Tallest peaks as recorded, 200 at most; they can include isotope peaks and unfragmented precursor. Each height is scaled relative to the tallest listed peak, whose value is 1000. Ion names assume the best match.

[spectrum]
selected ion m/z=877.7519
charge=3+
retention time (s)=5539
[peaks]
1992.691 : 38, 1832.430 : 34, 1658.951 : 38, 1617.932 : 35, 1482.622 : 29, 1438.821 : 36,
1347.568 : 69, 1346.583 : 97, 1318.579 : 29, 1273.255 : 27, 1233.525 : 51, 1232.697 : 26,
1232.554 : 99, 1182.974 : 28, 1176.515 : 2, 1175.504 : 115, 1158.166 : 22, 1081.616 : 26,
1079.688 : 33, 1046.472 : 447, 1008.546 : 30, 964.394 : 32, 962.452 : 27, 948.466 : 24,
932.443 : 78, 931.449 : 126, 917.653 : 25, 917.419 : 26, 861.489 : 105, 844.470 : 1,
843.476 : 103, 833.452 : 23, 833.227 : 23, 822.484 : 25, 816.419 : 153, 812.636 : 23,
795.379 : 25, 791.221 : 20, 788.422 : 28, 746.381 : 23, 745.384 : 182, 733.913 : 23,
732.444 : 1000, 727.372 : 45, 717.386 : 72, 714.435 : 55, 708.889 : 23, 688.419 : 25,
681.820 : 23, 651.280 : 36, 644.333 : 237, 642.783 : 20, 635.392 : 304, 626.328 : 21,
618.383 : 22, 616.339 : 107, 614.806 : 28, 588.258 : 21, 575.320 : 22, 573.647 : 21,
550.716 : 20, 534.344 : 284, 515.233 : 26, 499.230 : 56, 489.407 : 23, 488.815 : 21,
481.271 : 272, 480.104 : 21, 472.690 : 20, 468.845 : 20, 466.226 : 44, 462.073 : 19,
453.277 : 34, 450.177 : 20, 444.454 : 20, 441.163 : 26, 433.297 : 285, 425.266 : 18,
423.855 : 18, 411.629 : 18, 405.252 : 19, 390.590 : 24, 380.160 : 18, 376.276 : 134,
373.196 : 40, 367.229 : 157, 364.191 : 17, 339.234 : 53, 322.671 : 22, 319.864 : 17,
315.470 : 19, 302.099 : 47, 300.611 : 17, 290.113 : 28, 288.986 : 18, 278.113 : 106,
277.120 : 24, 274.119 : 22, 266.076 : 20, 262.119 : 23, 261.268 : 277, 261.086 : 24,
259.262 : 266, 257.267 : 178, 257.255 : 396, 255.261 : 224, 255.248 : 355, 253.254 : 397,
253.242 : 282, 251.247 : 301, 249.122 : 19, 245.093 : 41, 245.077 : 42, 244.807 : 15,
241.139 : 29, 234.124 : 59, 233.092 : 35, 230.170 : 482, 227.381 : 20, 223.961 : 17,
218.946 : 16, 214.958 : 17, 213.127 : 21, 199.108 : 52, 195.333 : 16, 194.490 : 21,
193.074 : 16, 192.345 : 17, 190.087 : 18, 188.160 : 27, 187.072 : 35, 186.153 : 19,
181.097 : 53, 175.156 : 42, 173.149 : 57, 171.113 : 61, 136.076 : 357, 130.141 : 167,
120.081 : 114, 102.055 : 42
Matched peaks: 376.276 is y1 +K[TMT6plex], 433.297 is y2 +G, 534.344 is y3 +T, 635.392 is y4 +T, 732.444 is y5 +P, 861.489 is y6 +E, 1008.546 is y7 +F, 367.229 is b1 +[TMT6plex]-H, 481.271 is b2 +N, 241.139 is b2++, 644.333 is b3 +Y, 322.671 is b3++, 745.384 is b4 +T, 373.196 is b4++, 816.419 is b5 +A, 931.449 is b6 +D, 466.226 is b6++, 1046.472 is b7 +D, 1175.504 is b8 +E, 588.258 is b8++, 1346.583 is b10 +GN, 714.435 is y5-H2O, 843.476 is y6-H2O, 626.328 is b3-H2O, 727.372 is b4-H2O, 364.191 is b4-H2O++, 515.233 is b7-NH3++, 339.234 is a1, 453.277 is a2, 616.339 is a3, 717.386 is a4, 788.422 is a5, 1318.579 is a10, 171.113 is PT-CO internal, 181.097 is PT-H2O internal, 187.072 is AD internal, 199.108 is PT internal, 234.124 is NF-CO internal, 245.077 is DE internal, 249.122 is FE-CO internal, 262.119 is NF internal, 277.120 is FE internal, 278.113 is NY internal, 302.099 is ADD internal, 102.055 is E immonium, 120.081 is F immonium, 136.076 is Y immonium, 230.170 is tag ion, 130.141 is reporter ion, 746.381 is b4 isotope, 1176.515 is b8 isotope
Candidate sequences:
- [TMT6plex]-HNYTADDEGNYNFEPTTGK[TMT6plex]: 0.99
Monoisotopic mass: 2630.2291 Da | Mass error: +1.8 ppm | Bond coverage: 16 of 18 | Taxon: Mytilus galloprovincialis | Measured neutral mass: 2630.234 Da

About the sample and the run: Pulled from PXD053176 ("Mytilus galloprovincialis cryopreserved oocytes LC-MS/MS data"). Taxon: Mytilus galloprovincialis. Recorded for this sample: material: oocytes; multiplexed conditions: seawater control, DMSO 1.5 M, ethylene glycol 1.5 M, each cryoprotectant with flash freezing or monitored slow freezing; fraction: 3. Proteins were subjected to digestion with trypsin. Spectrometer: LTQ Orbitrap Elite.